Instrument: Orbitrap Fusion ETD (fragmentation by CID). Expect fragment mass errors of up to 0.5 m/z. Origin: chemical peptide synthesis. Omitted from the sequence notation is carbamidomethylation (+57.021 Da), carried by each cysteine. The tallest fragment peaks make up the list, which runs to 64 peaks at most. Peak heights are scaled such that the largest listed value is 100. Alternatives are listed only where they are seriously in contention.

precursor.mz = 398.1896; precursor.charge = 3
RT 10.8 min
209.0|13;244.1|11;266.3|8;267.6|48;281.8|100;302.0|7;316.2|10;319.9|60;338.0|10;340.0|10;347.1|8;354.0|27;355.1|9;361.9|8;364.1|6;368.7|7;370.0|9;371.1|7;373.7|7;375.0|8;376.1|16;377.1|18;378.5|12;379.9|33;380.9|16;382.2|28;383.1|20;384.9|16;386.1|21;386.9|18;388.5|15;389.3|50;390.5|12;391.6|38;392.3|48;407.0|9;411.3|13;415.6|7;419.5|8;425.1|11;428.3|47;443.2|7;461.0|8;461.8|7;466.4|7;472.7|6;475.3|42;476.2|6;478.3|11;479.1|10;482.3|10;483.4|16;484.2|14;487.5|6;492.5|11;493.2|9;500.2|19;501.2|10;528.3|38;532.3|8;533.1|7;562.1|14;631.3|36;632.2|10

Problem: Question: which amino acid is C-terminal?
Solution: K = lysine.

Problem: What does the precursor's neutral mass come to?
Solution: 1191.547 Da, the result of (m/z minus 1.00728) times 3.

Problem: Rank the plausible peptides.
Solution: HAESHMQQPK
Assignment confidence: 0.99
Close rivals: none close

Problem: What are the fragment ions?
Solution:
209.0  b(2)
244.1  y(2)
281.8  b(5)^2+
316.2  y(5)^2+
338.0  b(3)
347.1  b(6)^2+
384.9  y(6)^2+
392.3  prec-18^3+
411.3  b(7)^2+
425.1  b(4)
428.3  y(7)^2+
475.3  b(8)^2+
500.2  y(4)
528.3  y(9)^2+
562.1  b(5)
631.3  y(5)
632.2  y(5) M+1

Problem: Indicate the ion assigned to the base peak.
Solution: At m/z 281.8 the ion is b(5)^2+, which denotes the first 5 residues (HAESH), charge 2+.

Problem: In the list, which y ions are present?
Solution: y2, y4, y5, y6, y7 and y9.

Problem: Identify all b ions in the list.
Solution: b2, b3, b4, b5, b6, b7 and b8.